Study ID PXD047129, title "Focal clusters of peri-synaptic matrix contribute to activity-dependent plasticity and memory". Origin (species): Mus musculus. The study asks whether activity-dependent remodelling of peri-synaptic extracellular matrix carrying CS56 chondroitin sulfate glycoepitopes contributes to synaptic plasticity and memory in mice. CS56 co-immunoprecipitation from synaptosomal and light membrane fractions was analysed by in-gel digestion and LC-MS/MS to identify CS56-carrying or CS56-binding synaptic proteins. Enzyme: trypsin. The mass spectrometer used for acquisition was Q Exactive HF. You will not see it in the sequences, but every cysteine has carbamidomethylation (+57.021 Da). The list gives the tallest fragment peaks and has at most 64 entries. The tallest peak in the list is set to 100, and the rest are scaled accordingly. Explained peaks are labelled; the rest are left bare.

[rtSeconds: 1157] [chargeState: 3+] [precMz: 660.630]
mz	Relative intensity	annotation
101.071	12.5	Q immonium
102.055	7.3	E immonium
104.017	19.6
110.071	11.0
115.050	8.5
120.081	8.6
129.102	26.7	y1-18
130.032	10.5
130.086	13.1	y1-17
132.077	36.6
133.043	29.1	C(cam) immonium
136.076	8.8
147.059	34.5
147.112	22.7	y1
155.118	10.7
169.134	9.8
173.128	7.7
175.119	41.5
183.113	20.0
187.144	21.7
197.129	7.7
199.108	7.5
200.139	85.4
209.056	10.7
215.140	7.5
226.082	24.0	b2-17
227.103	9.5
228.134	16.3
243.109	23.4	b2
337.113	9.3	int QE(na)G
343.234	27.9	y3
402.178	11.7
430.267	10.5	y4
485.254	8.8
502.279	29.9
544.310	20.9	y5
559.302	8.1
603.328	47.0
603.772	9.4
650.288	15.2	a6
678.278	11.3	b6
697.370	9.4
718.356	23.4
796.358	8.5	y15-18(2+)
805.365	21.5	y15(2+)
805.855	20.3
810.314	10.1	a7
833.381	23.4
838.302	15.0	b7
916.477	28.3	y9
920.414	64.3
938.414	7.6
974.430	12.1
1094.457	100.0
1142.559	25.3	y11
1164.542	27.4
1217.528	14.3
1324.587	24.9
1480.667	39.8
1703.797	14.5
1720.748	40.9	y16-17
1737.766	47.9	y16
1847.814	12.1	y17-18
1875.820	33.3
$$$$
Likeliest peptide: NQQEGVCPEGSIDNSPVK with a sodium ion in place of a proton (+21.982 Da); the site is not settled (very likely)
Precursor neutral mass: 1978.868 Da